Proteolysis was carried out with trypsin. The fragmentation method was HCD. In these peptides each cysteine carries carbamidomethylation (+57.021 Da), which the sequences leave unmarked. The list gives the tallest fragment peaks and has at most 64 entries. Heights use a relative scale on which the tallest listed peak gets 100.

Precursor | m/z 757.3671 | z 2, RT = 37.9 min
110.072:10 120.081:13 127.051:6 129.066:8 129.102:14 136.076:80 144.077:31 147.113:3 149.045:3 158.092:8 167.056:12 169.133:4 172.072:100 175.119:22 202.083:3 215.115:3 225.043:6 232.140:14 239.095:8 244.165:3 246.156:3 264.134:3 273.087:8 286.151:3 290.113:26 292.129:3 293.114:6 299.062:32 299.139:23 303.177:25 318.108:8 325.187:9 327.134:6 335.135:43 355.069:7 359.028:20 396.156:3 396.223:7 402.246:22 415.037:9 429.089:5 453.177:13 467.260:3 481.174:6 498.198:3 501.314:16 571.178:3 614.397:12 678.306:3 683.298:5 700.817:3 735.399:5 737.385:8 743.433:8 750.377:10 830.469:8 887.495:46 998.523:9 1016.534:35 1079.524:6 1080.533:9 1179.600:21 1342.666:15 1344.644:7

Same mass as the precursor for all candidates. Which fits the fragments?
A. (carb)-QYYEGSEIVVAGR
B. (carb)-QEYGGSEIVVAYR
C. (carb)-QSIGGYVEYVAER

Candidate A.

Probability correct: 0.99
Ion assignments: AG internal = 129.066; Y immonium = 136.076; a1 = 144.077; y1-NH3 = 158.092; b1 = 172.072; y1 = 175.119; y2-NH3 = 215.115; y2 = 232.140; y3-NH3 = 286.151; YE internal = 293.114; YY-CO internal = 299.139; y3 = 303.177; b2-NH3 = 318.108; YY internal = 327.134; b2 = 335.135; y4 = 402.246; b3-NH3 = 481.174; b3 = 498.198; y5 = 501.314; y6 = 614.397; y7 = 743.433; y8 = 830.469; y9 = 887.495; y10-H2O = 998.523; y10 = 1016.534; y11 = 1179.600; y12 = 1342.666